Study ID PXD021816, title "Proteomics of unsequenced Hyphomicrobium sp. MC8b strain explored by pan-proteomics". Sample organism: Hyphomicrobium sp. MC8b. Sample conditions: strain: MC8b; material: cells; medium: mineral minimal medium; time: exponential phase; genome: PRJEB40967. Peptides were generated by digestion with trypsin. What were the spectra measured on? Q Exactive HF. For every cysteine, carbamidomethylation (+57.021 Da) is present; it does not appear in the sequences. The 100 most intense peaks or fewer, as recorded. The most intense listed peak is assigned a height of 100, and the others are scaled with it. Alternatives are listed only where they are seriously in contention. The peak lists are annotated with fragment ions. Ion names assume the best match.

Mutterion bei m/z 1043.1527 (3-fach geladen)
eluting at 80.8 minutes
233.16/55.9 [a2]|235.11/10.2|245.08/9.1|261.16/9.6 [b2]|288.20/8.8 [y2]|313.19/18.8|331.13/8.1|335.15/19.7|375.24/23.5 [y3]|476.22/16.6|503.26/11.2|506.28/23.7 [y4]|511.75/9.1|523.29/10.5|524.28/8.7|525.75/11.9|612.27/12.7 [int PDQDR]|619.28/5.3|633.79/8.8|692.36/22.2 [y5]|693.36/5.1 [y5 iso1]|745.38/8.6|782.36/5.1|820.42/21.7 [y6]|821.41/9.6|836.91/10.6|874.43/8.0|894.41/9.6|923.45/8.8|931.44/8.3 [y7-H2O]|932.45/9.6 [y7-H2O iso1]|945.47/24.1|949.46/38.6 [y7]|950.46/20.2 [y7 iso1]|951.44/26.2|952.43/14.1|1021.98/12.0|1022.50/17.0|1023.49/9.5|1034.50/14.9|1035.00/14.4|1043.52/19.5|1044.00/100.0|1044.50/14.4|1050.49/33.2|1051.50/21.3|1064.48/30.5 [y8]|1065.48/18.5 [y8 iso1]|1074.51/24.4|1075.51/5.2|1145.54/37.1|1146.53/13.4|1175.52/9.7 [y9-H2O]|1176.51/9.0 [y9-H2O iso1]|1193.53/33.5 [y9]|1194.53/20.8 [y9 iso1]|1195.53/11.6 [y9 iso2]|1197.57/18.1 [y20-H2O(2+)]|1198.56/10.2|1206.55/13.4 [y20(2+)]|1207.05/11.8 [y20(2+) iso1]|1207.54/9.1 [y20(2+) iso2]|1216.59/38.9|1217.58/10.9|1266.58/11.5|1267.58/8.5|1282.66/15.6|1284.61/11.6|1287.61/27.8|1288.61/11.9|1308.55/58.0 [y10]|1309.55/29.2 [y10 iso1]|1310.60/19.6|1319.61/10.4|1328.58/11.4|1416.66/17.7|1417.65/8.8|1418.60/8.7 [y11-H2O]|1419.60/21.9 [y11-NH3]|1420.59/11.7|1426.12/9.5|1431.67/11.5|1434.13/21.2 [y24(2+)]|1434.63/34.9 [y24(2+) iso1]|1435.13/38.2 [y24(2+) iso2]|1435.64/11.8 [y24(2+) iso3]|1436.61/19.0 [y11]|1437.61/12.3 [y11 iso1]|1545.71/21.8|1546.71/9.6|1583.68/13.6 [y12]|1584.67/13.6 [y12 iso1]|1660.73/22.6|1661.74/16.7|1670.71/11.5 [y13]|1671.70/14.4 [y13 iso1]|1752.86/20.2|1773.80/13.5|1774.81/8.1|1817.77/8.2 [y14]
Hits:
1) FLPDQDRPNAGVFSFQDEDEQWMSLR: fairly high
PTMs: none
Molecular formula: C138H199N37O45S
Theoretical neutral mass: 3126.4141 Da
Error: +7.1 ppm
Backbone bonds with an ion: 15 of 25
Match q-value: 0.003
Observed mass: 3126.436 Da
Probable co-eluting peptide: QALLDEEAAAEAELEAAADR (2+, m/z 1043.50): b3 at 313.19; y5 at 503.26; y7 at 745.38; y8 at 874.43; y9 at 945.47; y10 at 1074.51; y11 at 1145.54; y12 at 1216.59; y13 at 1287.61; y14 at 1416.66; y15 at 1545.71; y16 at 1660.73; y17 at 1773.80